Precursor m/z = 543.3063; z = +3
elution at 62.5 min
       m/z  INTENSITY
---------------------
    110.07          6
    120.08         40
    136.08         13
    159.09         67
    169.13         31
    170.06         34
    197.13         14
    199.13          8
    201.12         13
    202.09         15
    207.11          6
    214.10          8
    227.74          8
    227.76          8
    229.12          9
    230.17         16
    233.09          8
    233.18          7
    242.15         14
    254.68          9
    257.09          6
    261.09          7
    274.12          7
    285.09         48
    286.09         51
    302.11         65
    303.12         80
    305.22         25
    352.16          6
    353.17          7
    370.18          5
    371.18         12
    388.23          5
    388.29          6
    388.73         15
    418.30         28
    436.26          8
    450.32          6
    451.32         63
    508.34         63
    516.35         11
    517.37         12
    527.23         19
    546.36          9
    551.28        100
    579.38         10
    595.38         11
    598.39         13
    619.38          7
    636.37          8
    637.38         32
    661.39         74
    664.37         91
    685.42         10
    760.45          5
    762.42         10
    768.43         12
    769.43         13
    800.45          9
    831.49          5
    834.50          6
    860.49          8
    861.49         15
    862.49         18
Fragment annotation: 551.28: b2, 664.37: b3, 508.34: y2, 451.32: y1, 637.38: y3, 305.22: whole tag, 768.43: y4, 254.68: y2^2, 860.49: b5, 436.26: b1, 636.37: a3, 619.38: y3-H2O
Sequence: (tmtpro)-MDIPVMEGK(tmtpro)
Confidence: very strong
Other contenders: none found
Formula: C59[13C]14H124N12[15N]4O20S2
Calculated monoisotopic mass: 1626.8970 Da
Mass error: +0.0 ppm
Backbone bonds with an ion: 7 of 8
Protein: Putative monooxygenase p33MONOX (KIAA1191, Q96A73)
Position in protein: 275-283
Measured neutral mass: 1626.897 Da
Residues the ladder does not order: P4-V5

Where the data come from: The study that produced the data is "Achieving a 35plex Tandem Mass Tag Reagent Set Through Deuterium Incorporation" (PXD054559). In terms of species, the sample is from Homo sapiens. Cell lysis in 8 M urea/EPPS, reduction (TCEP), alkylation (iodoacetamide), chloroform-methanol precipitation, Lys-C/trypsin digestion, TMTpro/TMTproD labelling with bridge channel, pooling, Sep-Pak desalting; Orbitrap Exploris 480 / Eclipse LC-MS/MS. Conditions of this sample: material: cells. Proteins were digested with trypsin. Fragmentation technique: HCD.